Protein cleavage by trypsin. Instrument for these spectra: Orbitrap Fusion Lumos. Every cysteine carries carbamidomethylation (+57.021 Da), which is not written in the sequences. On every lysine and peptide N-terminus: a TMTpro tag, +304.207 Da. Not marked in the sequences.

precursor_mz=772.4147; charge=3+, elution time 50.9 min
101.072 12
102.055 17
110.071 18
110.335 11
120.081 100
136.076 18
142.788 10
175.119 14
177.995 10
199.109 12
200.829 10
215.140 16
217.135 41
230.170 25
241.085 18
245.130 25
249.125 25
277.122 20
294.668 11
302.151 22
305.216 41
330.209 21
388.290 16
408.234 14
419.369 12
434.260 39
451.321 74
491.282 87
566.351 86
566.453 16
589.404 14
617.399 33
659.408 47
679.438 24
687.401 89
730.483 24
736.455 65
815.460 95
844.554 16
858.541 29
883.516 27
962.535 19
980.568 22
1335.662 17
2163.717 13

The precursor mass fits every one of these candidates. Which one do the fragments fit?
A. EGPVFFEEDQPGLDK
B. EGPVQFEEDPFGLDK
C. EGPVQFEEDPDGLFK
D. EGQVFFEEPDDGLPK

The answer is B.

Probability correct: 0.90
Ions assigned:
- imm Q, 101.072
- imm E, 102.055
- imm F, 120.081
- internal PF-CO, 217.135
- internal PF, 245.130
- internal FE-CO, 249.125
- internal FE, 277.122
- internal PFG, 302.151
- intact tag, 305.216
- b1, 434.260
- y1, 451.321
- b2, 491.282
- y2, 566.351
- a4, 659.408
- y3, 679.438
- b4, 687.401
- y4, 736.455
- b5, 815.460
- y5, 883.516
- b6, 962.535
- y6, 980.568
- b9, 1335.662